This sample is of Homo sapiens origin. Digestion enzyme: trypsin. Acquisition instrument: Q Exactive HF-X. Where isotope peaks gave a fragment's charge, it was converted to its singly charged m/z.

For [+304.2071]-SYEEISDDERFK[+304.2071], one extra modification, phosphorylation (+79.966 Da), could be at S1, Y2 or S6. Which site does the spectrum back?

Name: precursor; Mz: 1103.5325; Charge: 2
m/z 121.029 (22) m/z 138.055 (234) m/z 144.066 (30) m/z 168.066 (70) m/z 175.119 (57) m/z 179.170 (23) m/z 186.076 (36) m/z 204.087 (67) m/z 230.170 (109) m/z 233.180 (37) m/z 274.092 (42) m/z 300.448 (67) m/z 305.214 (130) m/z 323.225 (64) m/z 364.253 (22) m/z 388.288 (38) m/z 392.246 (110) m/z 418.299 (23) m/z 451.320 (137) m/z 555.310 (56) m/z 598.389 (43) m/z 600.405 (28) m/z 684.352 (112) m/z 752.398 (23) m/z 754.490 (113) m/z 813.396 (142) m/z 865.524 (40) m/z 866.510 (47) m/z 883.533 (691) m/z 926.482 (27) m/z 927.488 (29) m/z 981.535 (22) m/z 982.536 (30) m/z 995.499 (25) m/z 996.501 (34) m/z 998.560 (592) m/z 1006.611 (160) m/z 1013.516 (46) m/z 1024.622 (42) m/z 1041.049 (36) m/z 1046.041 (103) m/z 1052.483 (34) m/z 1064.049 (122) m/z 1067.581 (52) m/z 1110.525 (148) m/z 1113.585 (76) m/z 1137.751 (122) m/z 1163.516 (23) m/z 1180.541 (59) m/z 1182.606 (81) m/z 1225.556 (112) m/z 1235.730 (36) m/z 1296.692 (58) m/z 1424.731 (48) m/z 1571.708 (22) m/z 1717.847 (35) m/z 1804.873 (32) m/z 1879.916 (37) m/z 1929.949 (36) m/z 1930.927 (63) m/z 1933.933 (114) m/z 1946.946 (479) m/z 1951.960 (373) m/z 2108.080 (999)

The modification is placed on S6, which gives [+304.2071]-SYEEIS[+79.9663]DDERFK[+304.2071]. ion(s): b2 at 555.310, b3 at 684.352 and b4 at 813.396 | fits: S6 | does not fit: Y2. The modification must be on S6, not on S1, to fit b1 at 392.246, b3 at 684.352 and b4 at 813.396.

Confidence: 99%
What each peak is: 451.320 y1 | 598.389 y2 | 754.490 y3 | 883.533 y4 | 998.560 y5 | 1113.585 y6 | 392.246 b1 | 555.310 b2 | 684.352 b3 | 813.396 b4 | 926.482 b5 | 865.524 y4-H2O | 866.510 y4-NH3 | 981.535 y5-NH3 | 1182.606 y7-H3PO4 | 1424.731 y9-H3PO4 | 995.499 b6-H3PO4 | 1110.525 b7-H3PO4 | 1225.556 b8-H3PO4 | 364.253 a1 | 305.214 whole tag | 927.488 b5 iso1